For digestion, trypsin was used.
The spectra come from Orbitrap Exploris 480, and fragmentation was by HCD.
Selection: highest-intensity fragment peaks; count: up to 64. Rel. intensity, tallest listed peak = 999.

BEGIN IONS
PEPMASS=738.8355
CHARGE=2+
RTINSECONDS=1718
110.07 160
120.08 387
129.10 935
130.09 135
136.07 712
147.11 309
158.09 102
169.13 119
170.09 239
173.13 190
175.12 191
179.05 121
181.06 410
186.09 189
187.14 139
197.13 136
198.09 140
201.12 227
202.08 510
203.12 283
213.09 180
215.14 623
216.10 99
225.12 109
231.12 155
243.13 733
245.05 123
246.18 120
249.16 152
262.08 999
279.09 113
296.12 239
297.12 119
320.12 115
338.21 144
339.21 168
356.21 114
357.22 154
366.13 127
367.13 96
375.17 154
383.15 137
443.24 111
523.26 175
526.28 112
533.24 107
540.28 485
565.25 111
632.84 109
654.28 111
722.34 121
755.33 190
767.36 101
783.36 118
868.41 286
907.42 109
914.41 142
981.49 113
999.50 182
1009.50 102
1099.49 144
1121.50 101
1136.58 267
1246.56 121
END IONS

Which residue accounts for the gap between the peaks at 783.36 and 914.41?
Measured gap 131.05 versus residue mass 131.04: a match to methionine (M).

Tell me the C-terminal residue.
Arginine, i.e. R.

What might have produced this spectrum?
{"MVFGQMNEPPGNR": "99%"}

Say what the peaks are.
120.08 [imm F]; 158.09 [y1-NH3]; 175.12 [y1]; 203.12 [a2]; 231.12 [b2]; 443.24 [y4]; 523.26 [y5-NH3]; 540.28 [y5]; 783.36 [y7]; 914.41 [y8]; 1099.49 [y10]; 1246.56 [y11]

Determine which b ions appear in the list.
b2.

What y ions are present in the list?
y1, y4, y5, y7, y8, y10 and y11.

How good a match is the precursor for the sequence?
Theory gives m/z 738.8398; the error is then -5.8 ppm.

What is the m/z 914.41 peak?
It is y8 at m/z 914.41: the last 8 residues (MNEPPGNR), charge 1+.